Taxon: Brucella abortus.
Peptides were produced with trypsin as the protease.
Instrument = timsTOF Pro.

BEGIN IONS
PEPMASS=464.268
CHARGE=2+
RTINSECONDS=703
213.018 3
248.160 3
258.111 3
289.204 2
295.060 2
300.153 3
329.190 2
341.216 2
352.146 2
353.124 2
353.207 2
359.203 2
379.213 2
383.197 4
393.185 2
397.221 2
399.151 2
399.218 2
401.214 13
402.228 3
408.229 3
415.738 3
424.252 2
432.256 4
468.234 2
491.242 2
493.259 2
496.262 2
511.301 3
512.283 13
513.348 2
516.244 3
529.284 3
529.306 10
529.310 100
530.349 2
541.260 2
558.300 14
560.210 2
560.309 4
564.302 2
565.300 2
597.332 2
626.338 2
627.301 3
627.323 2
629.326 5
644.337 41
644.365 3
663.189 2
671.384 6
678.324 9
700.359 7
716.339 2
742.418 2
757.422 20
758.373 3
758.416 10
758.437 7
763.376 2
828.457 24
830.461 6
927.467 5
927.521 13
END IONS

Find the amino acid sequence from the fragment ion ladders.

With m/z 464.268 and charge 2+, the precursor has a neutral mass of 926.521 Da.

y-ion series, C-terminus onward, starting at 19.018 (water plus a proton):
y(n) 432.256: +413.238 = residues not identified by this step
y(n) 529.310: +97.054 = P
y(n) 644.337: +115.027 = D
y(n) 757.422: +113.085 = L/I
y(n) 828.457: +71.035 = A
Between the last y ion and the whole peptide (MH+): 99.07 = V

Reading, N- to C-terminus: VALDP<gap 413.238> (unresolved stretches are given as masses). L = Leu or Ile.

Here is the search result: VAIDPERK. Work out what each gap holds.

- ERK: calculated 413.239, observed 413.238
Calculated mass 926.519 Da; observed 926.521 Da.

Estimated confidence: 0.99
Peak labels:
m/z 432.256: y3
m/z 529.310: y4
m/z 644.337: y5
m/z 757.422: y6
m/z 379.213: y6++
m/z 828.457: y7
m/z 399.218: b4
m/z 511.301: y4-H2O
m/z 512.283: y4-NH3
m/z 627.301: y5-NH3
m/z 927.521: precursor
m/z 300.153: internal AID
Looks chimeric with: DAAIAQSPR (2+, m/z 464.75): y3 359.203, y5 558.300, y6 671.384, y7 742.418